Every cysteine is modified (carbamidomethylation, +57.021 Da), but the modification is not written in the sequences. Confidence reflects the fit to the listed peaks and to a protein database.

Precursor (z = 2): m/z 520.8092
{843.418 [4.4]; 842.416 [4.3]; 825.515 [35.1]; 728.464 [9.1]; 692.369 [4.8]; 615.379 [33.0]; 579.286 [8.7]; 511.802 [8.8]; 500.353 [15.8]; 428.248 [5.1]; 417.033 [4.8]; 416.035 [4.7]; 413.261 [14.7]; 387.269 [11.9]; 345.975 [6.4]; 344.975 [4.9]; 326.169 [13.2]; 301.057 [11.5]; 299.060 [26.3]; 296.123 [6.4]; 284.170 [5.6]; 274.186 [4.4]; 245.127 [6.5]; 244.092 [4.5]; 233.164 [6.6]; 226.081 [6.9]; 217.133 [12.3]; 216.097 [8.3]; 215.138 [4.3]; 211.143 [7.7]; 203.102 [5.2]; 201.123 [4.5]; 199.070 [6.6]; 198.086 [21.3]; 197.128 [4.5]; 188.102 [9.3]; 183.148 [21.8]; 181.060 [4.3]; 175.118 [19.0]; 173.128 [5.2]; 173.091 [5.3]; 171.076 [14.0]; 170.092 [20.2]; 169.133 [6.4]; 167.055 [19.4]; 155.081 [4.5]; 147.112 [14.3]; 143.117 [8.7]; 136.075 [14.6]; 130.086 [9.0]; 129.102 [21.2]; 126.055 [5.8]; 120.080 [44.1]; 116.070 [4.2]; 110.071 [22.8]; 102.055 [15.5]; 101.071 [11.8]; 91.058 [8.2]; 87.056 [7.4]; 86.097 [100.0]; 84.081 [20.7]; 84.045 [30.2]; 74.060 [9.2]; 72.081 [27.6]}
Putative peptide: QSPIDIIVR
Est. probability: 99%
Intensity explained: 49%
Cleavages seen: 7 of 8
Protein match: Carbonic anhydrase (CA5B, A0A671UV44)
Residues: 64-72
Observed mass: 1039.604 Da
Annotation:
* 86.097 = immonium L/I
* 825.515 = y7
* 615.379 = y5
* 84.045 = immonium Q-NH3
* 72.081 = immonium V
* 183.148 = PI-CO internal
* 198.086 = b2-H2O
* 175.118 = y1
* 500.353 = y4
* 413.261 = y7^2+
* 326.169 = PID internal
* 387.269 = y3
* 101.071 = a1
* 188.102 = a2
* 728.464 = y6
* 511.802 = p-H2O^2+
* 216.097 = b2
* 211.143 = PI internal
* 199.070 = b2-NH3
* 296.123 = b3-NH3
* 274.186 = y2

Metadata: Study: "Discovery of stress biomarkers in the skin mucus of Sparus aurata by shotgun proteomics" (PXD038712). Taxonomy: Sparus aurata. Experimental condition: material: skin mucus; treatment: repeated net-handling. Proteolysis: trypsin. Data were collected on Q Exactive.